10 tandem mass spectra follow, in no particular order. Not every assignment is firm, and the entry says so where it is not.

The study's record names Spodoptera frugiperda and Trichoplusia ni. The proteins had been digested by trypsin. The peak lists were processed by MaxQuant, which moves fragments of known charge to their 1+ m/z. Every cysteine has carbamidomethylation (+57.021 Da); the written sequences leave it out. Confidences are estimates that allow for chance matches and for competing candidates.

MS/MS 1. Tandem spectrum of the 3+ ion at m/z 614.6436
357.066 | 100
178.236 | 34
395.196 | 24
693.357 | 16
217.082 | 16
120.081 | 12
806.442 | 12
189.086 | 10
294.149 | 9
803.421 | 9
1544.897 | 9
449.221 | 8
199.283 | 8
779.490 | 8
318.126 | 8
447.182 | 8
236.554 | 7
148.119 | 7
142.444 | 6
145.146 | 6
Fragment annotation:
294.15  y2 +M[+15.9949]K
395.20  y3 +T
693.36  y6 +ANI
806.44  y7 +L
217.08  b2 +SE
318.13  b3 +T
447.18  b4-18
189.09  a2
120.08  Imm-F
Candidate: SETFALMQQLANITM[+15.9949]K (90%)
Monoisotopic mass: 1840.9063 Da; Protein: TBC1 domain family member 9 (LOC113504654, A0A7E5WQ48); Location: 231-246

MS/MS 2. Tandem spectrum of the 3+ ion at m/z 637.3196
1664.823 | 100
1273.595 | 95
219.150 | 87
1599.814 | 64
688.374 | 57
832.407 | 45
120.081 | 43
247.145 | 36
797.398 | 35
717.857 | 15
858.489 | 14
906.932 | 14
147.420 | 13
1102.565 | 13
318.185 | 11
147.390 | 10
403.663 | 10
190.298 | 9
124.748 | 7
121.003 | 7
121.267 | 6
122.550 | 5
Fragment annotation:
688.37  y6
858.49  y8 +AV
1102.57  y10 +ED
717.86  y13^2 +M[+15.9949]GK
832.41  y16^2 +AGT
247.15  b2 +VF
318.19  b3 +A
1599.81  y16-64
219.15  a2
120.08  Imm-F
Candidate: VFAGTM[+15.9949]GKEDAVGNVDRK (90%)
Monoisotopic mass: 1908.9364 Da; Protein: Regucalcin (LOC113500261, A0A7E5W7X7); Location: 141-158

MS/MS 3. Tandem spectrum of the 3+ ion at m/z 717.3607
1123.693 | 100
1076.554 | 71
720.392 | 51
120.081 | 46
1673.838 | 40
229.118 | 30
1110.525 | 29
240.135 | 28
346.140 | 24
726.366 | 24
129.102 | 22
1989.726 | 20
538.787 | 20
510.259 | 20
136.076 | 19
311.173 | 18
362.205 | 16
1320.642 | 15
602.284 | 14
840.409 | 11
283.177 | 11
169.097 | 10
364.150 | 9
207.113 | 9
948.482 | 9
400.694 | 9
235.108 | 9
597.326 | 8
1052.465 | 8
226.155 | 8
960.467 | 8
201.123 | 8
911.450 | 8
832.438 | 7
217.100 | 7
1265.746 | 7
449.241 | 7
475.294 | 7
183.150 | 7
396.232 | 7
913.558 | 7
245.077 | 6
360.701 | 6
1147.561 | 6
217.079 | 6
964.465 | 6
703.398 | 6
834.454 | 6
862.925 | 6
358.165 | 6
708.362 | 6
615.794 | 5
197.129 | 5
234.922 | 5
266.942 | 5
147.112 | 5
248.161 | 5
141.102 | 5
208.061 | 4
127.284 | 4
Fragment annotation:
147.11  y1 +K
248.16  y2 +T
510.26  y4 +DF
720.39  y6 +PI
360.70  y6^2
948.48  y8 +NN
1673.84  y14
235.11  b2 +FS
364.15  b3 +E
960.47  b8
129.10  y1-18
217.10  b2-18
346.14  b3-18
207.11  a2
597.33  internal PKEEL
726.37  internal PKEELE
120.08  Imm-F
Candidate: FSEIPKEELENNPIDFTK (99%)
Monoisotopic mass: 2149.0579 Da; Protein: MICOS complex subunit MIC60 (LOC113494706, A0A7E5VKW5); Location: 627-644

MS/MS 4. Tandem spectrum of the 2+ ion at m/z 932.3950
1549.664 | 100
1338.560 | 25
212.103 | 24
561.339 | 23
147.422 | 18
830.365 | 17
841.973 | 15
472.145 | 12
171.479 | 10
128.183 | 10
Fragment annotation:
561.34  y5
1338.56  y11
1549.66  y13 +PN
830.37  y14-18^2
212.10  internal PN
Candidate: EGQPNMDDDWDSLSVR (60%)

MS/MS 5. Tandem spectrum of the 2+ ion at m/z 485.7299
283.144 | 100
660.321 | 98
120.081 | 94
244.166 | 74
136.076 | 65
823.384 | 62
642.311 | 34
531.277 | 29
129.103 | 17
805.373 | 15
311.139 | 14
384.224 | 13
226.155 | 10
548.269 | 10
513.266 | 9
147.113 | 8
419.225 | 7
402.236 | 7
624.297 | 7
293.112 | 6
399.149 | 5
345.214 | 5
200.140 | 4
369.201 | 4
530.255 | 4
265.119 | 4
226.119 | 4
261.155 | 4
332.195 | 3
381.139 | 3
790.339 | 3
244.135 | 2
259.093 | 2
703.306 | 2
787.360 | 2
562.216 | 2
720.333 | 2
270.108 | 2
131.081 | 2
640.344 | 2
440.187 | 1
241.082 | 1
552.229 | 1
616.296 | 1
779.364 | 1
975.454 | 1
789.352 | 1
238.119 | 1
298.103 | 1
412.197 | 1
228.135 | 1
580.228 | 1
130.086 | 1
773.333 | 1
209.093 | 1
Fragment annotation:
147.11  y1 +K
244.17  y2 +P
345.21  y3 +T
402.24  y4 +G
531.28  y5 +E
660.32  y6 +E
823.38  y7 +Y
412.20  y7^2
311.14  b2 +FY
440.19  b3 +E
129.10  y1-18
130.09  y1-17
226.16  y2-18
384.22  y4-18
513.27  y5-18
642.31  y6-18
805.37  y7-18
283.14  a2
241.08  internal EE-18
259.09  internal EE
265.12  internal YE-28
293.11  internal YE
120.08  Imm-F
136.08  Imm-Y
Candidate: FYEEGTPK (99%)
Monoisotopic mass: 969.4444 Da

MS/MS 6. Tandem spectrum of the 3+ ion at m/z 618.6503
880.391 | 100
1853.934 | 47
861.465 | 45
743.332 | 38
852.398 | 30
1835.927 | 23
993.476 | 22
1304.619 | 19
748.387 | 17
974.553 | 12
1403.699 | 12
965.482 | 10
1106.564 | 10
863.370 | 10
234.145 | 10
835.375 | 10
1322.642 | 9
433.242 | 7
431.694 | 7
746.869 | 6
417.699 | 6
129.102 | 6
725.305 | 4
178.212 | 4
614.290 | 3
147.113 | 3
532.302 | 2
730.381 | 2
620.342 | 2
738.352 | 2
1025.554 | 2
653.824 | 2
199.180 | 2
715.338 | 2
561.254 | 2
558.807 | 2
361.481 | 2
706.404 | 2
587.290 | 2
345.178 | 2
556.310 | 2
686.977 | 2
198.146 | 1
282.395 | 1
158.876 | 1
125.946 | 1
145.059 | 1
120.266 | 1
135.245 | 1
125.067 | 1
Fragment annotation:
147.11  y1 +K
234.15  y2 +S
433.24  y4 +AQ
748.39  y7 +ESV
861.47  y8 +L
974.55  y9 +I
556.31  y10^2 +H
614.29  b5
743.33  b6 +E
880.39  b7 +H
993.48  b8 +I
1106.56  b9 +L
1322.64  b11 +ES
746.87  b13^2 +VA
129.10  y1-18
345.18  y3-17
730.38  y7-18
863.37  b7-17
431.69  b7-18^2
1304.62  b11-18
1403.70  b12-18
715.34  a6
852.40  a7
965.48  a8
1853.93  precursor
Candidate: QAREEEHILESVAQSK (99%)
Monoisotopic mass: 1852.9279 Da

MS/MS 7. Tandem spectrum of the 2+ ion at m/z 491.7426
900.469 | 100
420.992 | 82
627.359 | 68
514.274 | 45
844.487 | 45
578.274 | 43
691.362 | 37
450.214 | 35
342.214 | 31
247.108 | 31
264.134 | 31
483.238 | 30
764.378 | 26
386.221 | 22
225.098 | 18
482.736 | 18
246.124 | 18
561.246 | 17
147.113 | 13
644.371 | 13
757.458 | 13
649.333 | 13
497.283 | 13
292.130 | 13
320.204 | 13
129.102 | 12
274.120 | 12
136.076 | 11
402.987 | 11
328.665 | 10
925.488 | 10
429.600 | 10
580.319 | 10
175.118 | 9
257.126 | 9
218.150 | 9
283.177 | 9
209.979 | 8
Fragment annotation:
175.12  y1 +R
450.21  y3 +QM[+15.9949]
578.27  y4 +Q
691.36  y5 +L
292.13  b2 +QY
514.27  y4-64
561.25  y4-17
627.36  y5-64
274.12  b2-18
264.13  a2
482.74  precursor-18^2
136.08  Imm-Y
Candidate: QYLQQM[+15.9949]R (98%)
Monoisotopic mass: 981.4702 Da; Protein: Actin-related protein 2/3 complex subunit 3 (LOC113503053, A0A7E5WIQ5); Location: 131-137

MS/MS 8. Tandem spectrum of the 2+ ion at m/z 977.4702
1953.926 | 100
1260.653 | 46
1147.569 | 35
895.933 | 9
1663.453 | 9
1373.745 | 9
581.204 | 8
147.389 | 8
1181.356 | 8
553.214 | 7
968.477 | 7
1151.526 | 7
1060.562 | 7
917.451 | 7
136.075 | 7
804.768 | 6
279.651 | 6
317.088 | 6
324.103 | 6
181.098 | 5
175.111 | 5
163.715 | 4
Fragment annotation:
1147.57  y10
1260.65  y11 +L
1373.75  y12 +I
895.93  y15^2 +CQE
324.10  b2 +YC
581.20  b4 +QE
968.48  precursor-18^2
1953.93  precursor
136.08  Imm-Y
Candidate: YCQEILSTRPEQSNTK (90%)
Monoisotopic mass: 1952.9262 Da; Protein: Uncharacterized protein LOC113500711 (LOC113500711, A0A7E5W9S7); Location: 163-178

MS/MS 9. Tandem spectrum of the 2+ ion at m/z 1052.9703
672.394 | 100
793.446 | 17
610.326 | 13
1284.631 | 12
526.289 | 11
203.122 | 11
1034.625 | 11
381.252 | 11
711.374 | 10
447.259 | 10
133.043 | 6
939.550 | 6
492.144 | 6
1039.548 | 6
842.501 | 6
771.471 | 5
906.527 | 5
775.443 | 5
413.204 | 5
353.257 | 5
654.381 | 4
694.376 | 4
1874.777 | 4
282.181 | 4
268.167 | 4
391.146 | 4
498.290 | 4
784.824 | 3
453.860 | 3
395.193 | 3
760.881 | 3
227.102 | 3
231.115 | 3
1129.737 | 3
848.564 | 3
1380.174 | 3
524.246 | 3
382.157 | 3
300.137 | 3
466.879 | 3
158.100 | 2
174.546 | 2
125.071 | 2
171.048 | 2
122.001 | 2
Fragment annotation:
447.26  y4
610.33  y5 +Y
711.37  y6 +T
1039.55  y9 +NTL
1284.63  y11 +NM
231.12  b2 +MV
391.15  b3 +C
203.12  a2
492.14  internal CTDD
133.04  Imm-C(cam)
Candidate: MVCTDDVNMNTLTYTQAK (90%)
Monoisotopic mass: 2103.9275 Da; Protein: Choline transporter-like protein (LOC113492525, A0A7E5VBZ3); Location: 138-155

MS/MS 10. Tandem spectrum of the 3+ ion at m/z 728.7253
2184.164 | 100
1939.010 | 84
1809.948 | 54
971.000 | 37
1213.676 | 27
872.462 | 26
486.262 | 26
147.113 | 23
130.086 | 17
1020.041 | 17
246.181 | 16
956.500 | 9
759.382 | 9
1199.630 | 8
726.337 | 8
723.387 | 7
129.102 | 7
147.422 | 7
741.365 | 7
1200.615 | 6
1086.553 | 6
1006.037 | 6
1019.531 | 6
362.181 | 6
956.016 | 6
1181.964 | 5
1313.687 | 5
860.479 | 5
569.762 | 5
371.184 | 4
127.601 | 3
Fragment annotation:
147.11  y1 +K
246.18  y2 +V
486.26  y8^2
1086.55  y9 +D
1199.63  y10 +I
759.38  b8
872.46  b9 +L
1213.68  b12 +IID
1809.95  b17
1939.01  b18 +E
1019.53  b19^2 +V
129.10  y1-18
130.09  y1-17
1006.04  y19-17^2
741.37  b8-18
371.18  b8-18^2
2184.16  precursor
Candidate: RAASNASTLIIDVREPDEVK (90%)
Monoisotopic mass: 2183.1546 Da; Protein: Thiosulfate sulfurtransferase, mitochondrial (LOC113500775, A0A7E5W9V7); Location: 78-97